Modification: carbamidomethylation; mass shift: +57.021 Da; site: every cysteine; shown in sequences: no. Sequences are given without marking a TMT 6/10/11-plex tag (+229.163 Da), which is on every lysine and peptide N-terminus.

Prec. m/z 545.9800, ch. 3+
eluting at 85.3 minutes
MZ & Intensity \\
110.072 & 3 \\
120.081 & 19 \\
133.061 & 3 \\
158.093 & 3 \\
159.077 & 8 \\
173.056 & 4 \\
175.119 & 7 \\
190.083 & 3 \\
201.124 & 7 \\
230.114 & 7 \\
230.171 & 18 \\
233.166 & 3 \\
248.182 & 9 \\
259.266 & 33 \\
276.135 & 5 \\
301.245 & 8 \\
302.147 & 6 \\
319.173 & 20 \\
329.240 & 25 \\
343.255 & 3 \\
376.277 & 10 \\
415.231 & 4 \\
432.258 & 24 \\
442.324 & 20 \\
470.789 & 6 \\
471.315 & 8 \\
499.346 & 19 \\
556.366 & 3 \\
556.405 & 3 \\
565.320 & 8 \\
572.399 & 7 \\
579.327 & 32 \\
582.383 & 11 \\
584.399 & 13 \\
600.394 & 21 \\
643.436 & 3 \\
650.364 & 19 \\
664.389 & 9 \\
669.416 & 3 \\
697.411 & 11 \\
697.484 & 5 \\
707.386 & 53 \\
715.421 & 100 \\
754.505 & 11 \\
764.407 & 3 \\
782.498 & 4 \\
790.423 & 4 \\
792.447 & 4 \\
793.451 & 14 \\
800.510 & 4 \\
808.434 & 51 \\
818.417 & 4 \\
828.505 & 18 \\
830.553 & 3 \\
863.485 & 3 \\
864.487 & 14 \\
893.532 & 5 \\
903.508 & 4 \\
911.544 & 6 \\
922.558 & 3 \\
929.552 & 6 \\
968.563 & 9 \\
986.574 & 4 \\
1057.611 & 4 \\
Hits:
1. VIGTN[+0.9840]LTGAFLGSR: 99%
PTMs: deamidation on N5
Monoisotopic mass: 1634.9195 Da
Precursor mass error: -0.8 ppm
Intensity explained: 73%
Backbone bonds with an ion: 12 of 13
Taxon: Bacillus subtilis
Observed mass: 1634.918 Da
Annotated peaks: 175.12 = y1, 319.17 = y3, 432.26 = y4, 579.33 = y5, 650.36 = y6, 707.39 = y7, 808.43 = y8, 329.24 = b1, 442.32 = b2, 499.35 = b3, 600.39 = b4, 715.42 = b5, 828.51 = b6, 929.55 = b7, 986.57 = b8, 1057.61 = b9, 158.09 = y1-NH3, 302.15 = y3-NH3, 415.23 = y4-NH3, 790.42 = y8-H2O, 903.51 = y9-H2O, 582.38 = b4-H2O, 697.41 = b5-H2O, 911.54 = b7-H2O, 968.56 = b8-H2O, 301.25 = a1, 572.40 = a4, 800.51 = a6, 159.08 = int(GT), 230.11 = int(TGA), 276.14 = int(GAF), 120.08 = immonium F, 230.17 = whole tag

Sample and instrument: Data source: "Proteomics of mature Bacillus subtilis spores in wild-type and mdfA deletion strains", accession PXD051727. The biological material was derived from Bacillus subtilis PY79. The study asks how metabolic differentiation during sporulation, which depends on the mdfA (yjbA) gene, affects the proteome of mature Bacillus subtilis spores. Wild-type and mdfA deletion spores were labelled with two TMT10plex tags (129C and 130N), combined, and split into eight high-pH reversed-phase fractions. The sample: strain: PY79; material: mature spores; extract: high pH reversed-phase peptide fraction; fraction: 7. Proteins were cut into peptides with trypsin. Data were collected on Orbitrap Fusion.